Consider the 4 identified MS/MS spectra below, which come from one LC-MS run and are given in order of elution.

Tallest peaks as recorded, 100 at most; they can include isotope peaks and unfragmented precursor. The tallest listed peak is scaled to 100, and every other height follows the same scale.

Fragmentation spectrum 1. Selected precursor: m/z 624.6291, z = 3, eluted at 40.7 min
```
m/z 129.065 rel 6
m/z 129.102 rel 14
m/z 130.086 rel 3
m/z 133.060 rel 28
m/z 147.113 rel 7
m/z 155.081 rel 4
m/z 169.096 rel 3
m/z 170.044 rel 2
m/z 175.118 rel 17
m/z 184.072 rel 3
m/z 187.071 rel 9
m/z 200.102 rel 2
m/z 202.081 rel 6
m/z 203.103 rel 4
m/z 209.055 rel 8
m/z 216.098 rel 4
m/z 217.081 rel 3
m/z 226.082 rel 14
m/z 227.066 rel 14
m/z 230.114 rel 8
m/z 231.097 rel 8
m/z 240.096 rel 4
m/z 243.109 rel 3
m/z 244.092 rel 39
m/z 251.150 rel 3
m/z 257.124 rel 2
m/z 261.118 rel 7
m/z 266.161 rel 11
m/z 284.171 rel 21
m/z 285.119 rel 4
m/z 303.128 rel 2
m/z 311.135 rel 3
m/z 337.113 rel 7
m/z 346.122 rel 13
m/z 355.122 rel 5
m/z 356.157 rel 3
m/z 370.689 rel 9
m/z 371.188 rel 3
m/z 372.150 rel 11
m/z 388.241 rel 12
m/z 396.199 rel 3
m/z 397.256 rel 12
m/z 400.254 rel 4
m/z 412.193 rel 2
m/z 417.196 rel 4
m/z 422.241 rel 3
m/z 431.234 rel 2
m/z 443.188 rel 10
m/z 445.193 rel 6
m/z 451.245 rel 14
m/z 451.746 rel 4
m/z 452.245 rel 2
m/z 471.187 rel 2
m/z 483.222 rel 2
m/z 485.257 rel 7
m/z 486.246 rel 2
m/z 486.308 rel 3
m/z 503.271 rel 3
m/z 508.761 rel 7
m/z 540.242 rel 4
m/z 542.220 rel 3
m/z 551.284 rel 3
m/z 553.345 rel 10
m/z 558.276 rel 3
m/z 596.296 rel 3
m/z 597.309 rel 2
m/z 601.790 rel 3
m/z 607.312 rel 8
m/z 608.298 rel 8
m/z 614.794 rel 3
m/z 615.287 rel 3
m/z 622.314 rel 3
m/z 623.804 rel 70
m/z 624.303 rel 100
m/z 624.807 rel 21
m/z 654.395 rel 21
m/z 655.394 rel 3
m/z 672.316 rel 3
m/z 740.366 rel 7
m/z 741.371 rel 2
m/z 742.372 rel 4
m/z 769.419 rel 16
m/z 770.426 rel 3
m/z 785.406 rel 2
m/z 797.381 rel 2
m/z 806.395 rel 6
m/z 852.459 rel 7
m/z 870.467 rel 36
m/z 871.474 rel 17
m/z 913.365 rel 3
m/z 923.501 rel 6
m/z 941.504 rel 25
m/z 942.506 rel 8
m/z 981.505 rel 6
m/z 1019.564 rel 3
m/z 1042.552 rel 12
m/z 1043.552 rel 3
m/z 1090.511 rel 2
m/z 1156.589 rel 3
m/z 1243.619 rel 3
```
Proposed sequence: DQQAGESNTATDTGVIHK
Assignment confidence: 99%
Chemical formula: C75H122N24O32
Explained intensity: 44%
Backbone bonds with an ion: 14 of 17
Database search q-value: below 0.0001
Order not shown by the fragments: D1-Q2, G5-E6, G14-V15
Interpreted peaks: b2 (244.09), y8 (870.47), y9 (941.50), y6 (654.40), y2 (284.17), y8 M+1 (871.47), y7 (769.42), y1-H2O (129.10), b2-NH3 (227.07), b2-H2O (226.08), y10 (1042.55), y3 (397.26), y2-H2O (266.16), b3 (372.15), b4 (443.19), y5 (553.35), int(GE) (187.07), y9 M+1 (942.51), y1 (147.11), y8-H2O (852.46), y9-H2O (923.50), int(SN) (202.08), int(AG) (129.07), b3-NH3 (355.12), a2 (216.10), int(SNT-H2O) (285.12), y10 M+1 (1043.55), y7 M+1 (770.43), y11 (1156.59), y12 (1243.62), y6 M+1 (655.39), y1-NH3 (130.09), b9-H2O (913.37), y12 2+ (622.31), int(ES) (217.08), int(IH) (251.15), int(SN-H2O) (184.07), int(QQ) (257.12), int(QA) (200.10), int(SNT) (303.13)

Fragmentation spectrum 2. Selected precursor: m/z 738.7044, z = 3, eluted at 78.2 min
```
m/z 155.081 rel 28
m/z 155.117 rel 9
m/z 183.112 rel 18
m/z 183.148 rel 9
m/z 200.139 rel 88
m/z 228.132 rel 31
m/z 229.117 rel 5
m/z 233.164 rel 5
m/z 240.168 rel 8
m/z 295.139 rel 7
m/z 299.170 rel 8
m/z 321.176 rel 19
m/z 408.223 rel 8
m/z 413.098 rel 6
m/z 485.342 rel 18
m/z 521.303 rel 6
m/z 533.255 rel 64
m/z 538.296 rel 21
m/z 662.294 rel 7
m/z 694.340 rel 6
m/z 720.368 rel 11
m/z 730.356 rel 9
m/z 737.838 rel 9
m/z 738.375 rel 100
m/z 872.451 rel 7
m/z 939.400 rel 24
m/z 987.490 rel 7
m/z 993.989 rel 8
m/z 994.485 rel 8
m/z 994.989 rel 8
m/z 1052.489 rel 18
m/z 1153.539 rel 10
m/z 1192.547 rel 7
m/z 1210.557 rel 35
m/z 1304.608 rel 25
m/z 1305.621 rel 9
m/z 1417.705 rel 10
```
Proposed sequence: NLALM[Oxidation]THITTDDEEEPIKK
Assignment confidence: 90%
Chemical formula: C94H156N24O35S
Explained intensity: 38%
Backbone bonds with an ion: 6 of 18
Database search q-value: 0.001
Order not shown by the fragments: N1-L2, L4-H7, T9-D11, D12-E15, P16-K19
Interpreted peaks: a2 (200.14), b11-NH3 (1210.56), b2 (228.13), y11 (1304.61), y4 (485.34), y12 (1417.71), y11 M+1 (1305.62), y17 2+ M+2 (994.99), y17 2+ M+1 (994.49), b3 (299.17), y17 2+ (993.99), y8 (987.49)

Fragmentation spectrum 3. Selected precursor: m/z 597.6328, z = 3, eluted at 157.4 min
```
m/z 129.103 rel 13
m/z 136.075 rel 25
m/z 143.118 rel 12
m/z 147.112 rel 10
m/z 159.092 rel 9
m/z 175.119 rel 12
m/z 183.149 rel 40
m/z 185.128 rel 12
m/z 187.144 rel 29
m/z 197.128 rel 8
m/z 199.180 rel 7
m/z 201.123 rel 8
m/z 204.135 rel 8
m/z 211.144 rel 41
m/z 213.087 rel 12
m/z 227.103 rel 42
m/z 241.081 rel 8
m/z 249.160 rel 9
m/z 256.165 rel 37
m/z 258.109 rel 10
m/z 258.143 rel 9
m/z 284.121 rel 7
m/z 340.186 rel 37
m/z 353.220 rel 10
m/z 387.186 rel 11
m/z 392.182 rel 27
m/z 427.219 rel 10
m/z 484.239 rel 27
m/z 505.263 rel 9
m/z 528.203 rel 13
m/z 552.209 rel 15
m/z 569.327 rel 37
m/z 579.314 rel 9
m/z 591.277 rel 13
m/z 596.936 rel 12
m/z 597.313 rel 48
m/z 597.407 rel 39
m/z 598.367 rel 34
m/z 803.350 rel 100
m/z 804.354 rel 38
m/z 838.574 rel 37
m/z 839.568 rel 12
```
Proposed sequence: LYDILQEIPDWEEK
Assignment confidence: 90%
Chemical formula: C83H123N17O27
Explained intensity: 36%
Backbone bonds with an ion: 5 of 13
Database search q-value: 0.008
Order not shown by the fragments: L1-D3, L5-I8, P9-D10, W11-E13
Interpreted peaks: y6 (803.35), y6 M+1 (804.35), int(EIP) (340.19), b3 (392.18), imm Y (136.08), y4 (591.28), int(PDWE) (528.20), y1-H2O (129.10), y3-H2O (387.19), y1 (147.11), imm W (159.09), b4 (505.26), a2 (249.16), y2-H2O (258.14)

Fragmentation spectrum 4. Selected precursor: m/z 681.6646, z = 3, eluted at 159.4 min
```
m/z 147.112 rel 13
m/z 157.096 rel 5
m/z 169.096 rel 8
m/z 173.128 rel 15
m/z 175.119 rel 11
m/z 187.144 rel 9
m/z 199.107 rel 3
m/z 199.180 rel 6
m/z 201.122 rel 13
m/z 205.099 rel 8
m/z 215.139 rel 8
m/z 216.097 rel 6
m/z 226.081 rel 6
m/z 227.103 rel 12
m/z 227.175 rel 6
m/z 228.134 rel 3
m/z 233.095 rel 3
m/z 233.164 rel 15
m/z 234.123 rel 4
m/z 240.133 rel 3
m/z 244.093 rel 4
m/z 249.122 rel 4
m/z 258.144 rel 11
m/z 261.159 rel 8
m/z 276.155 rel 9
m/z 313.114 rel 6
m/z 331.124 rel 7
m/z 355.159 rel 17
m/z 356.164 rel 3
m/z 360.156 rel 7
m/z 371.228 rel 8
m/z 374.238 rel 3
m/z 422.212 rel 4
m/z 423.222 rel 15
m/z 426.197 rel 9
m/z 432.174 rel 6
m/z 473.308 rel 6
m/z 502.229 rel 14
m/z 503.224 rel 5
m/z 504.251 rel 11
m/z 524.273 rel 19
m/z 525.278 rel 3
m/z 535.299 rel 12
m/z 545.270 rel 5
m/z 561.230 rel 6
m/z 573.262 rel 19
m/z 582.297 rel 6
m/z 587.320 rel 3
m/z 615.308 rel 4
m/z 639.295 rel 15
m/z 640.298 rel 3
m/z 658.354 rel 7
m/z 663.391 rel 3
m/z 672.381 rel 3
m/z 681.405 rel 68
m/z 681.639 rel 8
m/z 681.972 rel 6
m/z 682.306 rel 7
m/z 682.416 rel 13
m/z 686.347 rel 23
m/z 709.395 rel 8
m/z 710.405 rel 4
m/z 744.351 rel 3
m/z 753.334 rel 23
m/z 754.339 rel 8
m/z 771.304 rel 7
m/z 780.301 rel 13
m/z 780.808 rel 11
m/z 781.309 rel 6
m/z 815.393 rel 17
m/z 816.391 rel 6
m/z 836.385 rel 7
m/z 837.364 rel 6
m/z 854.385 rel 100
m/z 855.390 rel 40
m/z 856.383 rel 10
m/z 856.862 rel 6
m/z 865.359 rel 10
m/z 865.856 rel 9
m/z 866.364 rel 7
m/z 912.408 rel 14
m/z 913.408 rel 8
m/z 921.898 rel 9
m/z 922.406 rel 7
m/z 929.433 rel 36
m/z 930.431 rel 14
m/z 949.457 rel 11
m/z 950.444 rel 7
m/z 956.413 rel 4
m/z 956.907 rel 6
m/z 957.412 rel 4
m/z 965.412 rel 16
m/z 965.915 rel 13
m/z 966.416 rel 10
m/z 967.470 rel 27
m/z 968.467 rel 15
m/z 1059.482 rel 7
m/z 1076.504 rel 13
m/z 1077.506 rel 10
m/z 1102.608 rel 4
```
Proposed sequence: APEQFIENFLTNDTFEK
Assignment confidence: 99%
Chemical formula: C93H135N21O31
Explained intensity: 61%
Backbone bonds with an ion: 14 of 16
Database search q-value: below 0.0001
Order not shown by the fragments: A1-P2, E3-Q4
Interpreted peaks: y7 (854.39), y7 M+1 (855.39), b8 (929.43), y8 (967.47), y6 (753.33), b6 (686.35), b5 (573.26), y4 (524.27), int(PEQ) (355.16), b7 (815.39), y3 (423.22), y5 (639.30), int(FI-CO) (233.16), y8 M+1 (968.47), b8 M+1 (930.43), b8-NH3 (912.41), int(PEQF) (502.23), b9 (1076.50), y1 (147.11), int(PE) (227.10), y2-H2O (258.14), y8-H2O (949.46), b9 M+1 (1077.51), b4 (426.20), y2 (276.16), int(LT-CO) (187.14), int(FI) (261.16), int(LT) (215.14), b8-NH3 M+1 (913.41), b2 (169.10), y6 M+1 (754.34), int(TND) (331.12), y8-NH3 (950.44), b9-NH3 (1059.48), a6 (658.35), b7 M+1 (816.39), y7-NH3 (837.36), int(TNDT) (432.17), int(TND-H2O) (313.11), int(TN) (216.10), int(EN-H2O) (226.08), a5 (545.27), int(TF) (249.12), int(PEQFI) (615.31), int(EN) (244.09), int(PE-CO) (199.11), y5 M+1 (640.30), y4 M+1 (525.28), int(PEQFIE) (744.35), int(PEQ) M+1 (356.16)

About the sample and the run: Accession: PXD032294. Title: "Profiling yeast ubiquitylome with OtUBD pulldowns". Species: Saccharomyces cerevisiae. Recorded for this sample: material: whole cell lysate, affinity pulldown eluate; medium: YPD; time: mid-exponential phase. Protein digestion was performed with trypsin. Measured on Q Exactive.